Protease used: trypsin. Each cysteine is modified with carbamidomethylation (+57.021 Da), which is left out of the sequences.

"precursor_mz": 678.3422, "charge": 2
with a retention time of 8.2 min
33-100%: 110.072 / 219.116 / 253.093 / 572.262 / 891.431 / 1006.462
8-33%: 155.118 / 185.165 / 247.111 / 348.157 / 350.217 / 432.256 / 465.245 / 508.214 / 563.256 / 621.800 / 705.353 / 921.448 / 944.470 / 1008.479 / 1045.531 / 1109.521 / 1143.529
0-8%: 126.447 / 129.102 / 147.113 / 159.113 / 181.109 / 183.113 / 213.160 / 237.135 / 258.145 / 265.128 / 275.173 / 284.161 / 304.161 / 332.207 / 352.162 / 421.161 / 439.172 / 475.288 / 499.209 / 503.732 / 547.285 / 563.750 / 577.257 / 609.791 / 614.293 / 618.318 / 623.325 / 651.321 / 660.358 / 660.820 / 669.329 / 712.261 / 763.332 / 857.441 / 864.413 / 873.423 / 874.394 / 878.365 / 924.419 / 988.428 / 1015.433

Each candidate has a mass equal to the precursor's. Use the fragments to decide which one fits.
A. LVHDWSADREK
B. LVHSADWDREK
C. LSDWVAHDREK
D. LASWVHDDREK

The answer is LVHDWSADREK, option A.

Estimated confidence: confident
Identified fragments: imm(H) at 110.072; y_1-18 at 129.102; y_1 at 147.113; a_2 at 185.165; b_2 at 213.160; VH internal at 237.135; HD internal at 253.093; y_2-18 at 258.145; b_3-18 at 332.207; b_3 at 350.217; VHD internal at 352.162; y_3 at 432.256; HDW internal at 439.172; b_4 at 465.245; y_8^2+ at 503.732; y_4 at 547.285; y_9-18^2+ at 563.256; y_9-17^2+ at 563.750; y_9^2+ at 572.262; y_5 at 618.318; y_10^2+ at 621.800; a_5 at 623.325; b_5 at 651.321; prec-18^2+ at 669.329; y_6 at 705.353; y_7-18 at 873.423; y_7-17 at 874.394; y_7 at 891.431; b_8 at 924.419; y_8 at 1006.462; y_9 at 1143.529
Looks chimeric with: M(ox)VTSGGM(ox)GQSLQK (2+, m/z 678.32): b_2 at 247.111; y_2 at 275.173; b_3 at 348.157; y_4 at 475.288; y_9 at 921.448; y_10 at 1008.479; y_11 at 1109.521